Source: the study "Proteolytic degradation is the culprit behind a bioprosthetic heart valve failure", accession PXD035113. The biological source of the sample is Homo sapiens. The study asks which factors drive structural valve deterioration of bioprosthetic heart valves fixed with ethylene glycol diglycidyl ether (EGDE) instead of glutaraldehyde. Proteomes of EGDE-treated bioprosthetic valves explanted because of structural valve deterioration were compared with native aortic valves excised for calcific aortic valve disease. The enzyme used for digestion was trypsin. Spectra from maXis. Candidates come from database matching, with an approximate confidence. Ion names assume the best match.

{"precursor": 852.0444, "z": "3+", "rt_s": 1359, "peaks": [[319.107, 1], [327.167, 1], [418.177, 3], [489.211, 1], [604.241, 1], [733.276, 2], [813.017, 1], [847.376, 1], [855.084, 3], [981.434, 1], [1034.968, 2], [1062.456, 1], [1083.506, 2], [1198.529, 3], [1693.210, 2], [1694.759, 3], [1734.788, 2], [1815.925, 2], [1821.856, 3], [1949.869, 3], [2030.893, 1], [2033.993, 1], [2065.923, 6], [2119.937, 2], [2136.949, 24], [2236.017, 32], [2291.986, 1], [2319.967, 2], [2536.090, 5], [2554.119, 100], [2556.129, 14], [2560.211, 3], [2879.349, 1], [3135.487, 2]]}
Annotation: y15 (1734.788); y16 +S (1821.856); y18 +DE (2065.923); y19 +A (2136.949); y20 +V (2236.017); y21^2 +C(cam) (1198.529); b2 +(cam)-TC(cam) (319.107); b3 +V (418.177); b4 +A (489.211); b5 +D (604.241); b6 +E (733.276); y19-NH3 (2119.937); parent (2554.119)
Top candidate: (cam)-TC(cam)VADESAENC(cam)DKSLHTLFGDK (0.35)
Observed mass: 2553.111 Da